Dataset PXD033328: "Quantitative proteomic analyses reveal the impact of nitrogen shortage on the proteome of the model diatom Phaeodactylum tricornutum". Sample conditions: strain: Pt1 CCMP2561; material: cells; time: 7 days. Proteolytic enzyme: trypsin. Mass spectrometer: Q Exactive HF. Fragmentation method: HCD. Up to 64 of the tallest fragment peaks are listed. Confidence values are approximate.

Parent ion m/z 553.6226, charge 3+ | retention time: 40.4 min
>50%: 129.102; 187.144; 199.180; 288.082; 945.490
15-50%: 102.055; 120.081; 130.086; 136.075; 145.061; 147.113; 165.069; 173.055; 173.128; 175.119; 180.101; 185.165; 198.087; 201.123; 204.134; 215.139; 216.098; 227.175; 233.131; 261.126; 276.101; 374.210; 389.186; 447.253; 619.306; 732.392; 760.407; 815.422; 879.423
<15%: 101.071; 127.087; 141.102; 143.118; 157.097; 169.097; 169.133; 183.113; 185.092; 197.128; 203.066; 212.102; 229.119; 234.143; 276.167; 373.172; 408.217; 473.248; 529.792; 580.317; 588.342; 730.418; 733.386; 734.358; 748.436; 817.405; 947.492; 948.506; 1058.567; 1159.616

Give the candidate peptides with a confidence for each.
DGDIVTIGQC[Carbamidomethyl]RPLSK 99%

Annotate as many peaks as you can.
101.071 -> imm Q; 129.102 -> y1-H2O; 130.086 -> y1-NH3; 145.061 -> a2; 147.113 -> y1; 173.055 -> b2; 234.143 -> y2; 288.082 -> b3; 473.248 -> y8²⁺; 529.792 -> y9²⁺; 580.317 -> y10²⁺; 760.407 -> y6; 945.490 -> y8; 1058.567 -> y9; 1159.616 -> y10
Apparently also in the isolation window: LLM[Oxidation]IGDSGVGK/2 at m/z 553.30, with 204.134 -> y2; 227.175 -> b2; 374.210 -> b3; 447.253 -> y5; 619.306 -> y7; 879.423 -> y9